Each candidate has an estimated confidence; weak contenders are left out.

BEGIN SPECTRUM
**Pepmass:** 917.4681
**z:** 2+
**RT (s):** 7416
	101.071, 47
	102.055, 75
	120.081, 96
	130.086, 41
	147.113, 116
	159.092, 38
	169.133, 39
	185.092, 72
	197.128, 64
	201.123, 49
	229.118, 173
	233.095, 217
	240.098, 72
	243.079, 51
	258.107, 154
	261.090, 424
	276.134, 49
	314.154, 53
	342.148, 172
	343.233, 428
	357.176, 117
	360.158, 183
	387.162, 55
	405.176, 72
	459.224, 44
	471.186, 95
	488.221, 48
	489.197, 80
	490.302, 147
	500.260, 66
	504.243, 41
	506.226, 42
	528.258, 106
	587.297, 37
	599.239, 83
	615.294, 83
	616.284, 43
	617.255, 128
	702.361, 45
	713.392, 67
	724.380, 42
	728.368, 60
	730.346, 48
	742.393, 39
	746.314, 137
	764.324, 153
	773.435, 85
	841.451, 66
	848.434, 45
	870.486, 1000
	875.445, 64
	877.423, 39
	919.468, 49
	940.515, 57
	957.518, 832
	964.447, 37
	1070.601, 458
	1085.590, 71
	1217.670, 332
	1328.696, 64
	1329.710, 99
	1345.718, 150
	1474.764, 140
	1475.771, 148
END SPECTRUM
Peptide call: EMVEQFISPPWFPVK
Confidence in the match: 99%
Could also be: n/a
PTMs: none | Chemical formula: C89H128N18O22S | Precursor mass error: +2.5 ppm | Explained intensity: 86% | Backbone bonds with an ion: 11 of 14 | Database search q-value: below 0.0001
What each peak is: 147.113 y1, 343.233 y3, 490.302 y4, 773.435 y6, 870.486 y7, 957.518 y8, 1070.601 y9, 1217.670 y10, 1345.718 y11, 1474.764 y12, 261.090 b2, 360.158 b3, 489.197 b4, 617.255 b5, 764.324 b6, 964.447 b8, 130.086 y1-NH3, 1328.696 y11-NH3, 243.079 b2-H2O, 342.148 b3-H2O, 471.186 b4-H2O, 746.314 b6-H2O, 102.055 a1, 233.095 a2, 169.133 int(PV-CO), 185.092 int(SP), 197.128 int(PV), 201.123 int(IS), 229.118 int(VE), 240.098 int(EQ-H2O), 258.107 int(EQ), 276.134 int(QF), 357.176 int(VEQ), 387.162 int(EQF-H2O), 405.176 int(EQF), 504.243 int(VEQF), 528.258 int(PPWF), 724.380 int(PPWFPV), 101.071 Imm-Q, 120.081 Imm-F, 159.092 Imm-W, 1329.710 y11-NH3 isotope, 1475.771 y12 isotope

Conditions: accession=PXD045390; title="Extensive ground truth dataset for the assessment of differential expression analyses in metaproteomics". Proteins were cut into peptides with trypsin. Acquisition details: instrument Orbitrap Exploris 480, fragmentation HCD.